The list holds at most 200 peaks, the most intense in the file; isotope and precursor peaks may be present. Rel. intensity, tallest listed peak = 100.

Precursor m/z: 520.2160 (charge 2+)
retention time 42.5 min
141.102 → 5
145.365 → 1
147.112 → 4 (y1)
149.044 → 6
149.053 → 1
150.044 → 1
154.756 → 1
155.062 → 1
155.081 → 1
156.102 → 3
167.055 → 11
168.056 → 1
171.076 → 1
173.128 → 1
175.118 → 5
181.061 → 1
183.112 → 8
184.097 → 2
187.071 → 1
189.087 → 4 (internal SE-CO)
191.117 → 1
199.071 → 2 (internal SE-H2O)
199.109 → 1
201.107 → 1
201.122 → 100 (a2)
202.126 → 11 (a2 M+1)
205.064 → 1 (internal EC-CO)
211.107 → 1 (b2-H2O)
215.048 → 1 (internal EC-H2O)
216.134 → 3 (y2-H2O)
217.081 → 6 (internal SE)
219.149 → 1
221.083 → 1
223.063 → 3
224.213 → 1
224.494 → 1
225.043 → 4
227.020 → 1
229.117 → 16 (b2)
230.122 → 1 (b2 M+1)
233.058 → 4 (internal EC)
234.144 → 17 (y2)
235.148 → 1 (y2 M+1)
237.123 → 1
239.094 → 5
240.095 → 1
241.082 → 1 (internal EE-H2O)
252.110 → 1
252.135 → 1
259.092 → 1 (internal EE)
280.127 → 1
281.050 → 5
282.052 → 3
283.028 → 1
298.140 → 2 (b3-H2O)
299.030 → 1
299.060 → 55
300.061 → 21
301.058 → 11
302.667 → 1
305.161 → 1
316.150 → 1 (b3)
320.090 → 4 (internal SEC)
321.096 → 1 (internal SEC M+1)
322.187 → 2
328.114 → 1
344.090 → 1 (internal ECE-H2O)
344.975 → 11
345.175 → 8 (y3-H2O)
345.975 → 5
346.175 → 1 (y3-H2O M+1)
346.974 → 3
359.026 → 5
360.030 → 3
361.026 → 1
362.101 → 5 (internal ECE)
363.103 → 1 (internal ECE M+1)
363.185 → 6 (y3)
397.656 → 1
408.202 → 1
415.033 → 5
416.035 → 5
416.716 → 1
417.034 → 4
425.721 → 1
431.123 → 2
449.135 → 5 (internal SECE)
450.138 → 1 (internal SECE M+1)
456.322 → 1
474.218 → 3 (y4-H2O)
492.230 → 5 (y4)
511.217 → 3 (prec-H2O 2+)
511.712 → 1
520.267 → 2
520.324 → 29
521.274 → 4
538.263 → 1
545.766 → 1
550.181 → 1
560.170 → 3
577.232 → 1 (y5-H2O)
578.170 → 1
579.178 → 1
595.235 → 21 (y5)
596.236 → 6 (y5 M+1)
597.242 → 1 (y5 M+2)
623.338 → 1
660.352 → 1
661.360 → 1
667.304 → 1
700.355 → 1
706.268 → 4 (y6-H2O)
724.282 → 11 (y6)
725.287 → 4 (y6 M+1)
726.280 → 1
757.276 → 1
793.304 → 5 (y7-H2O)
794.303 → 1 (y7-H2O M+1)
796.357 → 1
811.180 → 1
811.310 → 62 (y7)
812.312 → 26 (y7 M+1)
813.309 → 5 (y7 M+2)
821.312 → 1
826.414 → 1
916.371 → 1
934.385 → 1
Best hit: DLSECEESK, probability 0.99
Chemical formula: C40H66N10O20S
Share of listed intensity explained: 57%
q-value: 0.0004
Precursor neutral mass: 1038.417 Da

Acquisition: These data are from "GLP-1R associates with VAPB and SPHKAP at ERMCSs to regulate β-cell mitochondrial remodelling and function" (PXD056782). The sample was obtained from Rattus norvegicus. Experimental condition: material: beta cell line (insulinoma cells); extract: anti-FLAG co-immunoprecipitate, on-bead tryptic digest. Protease: trypsin. MS2 spectra: HCD, acquired on Q Exactive.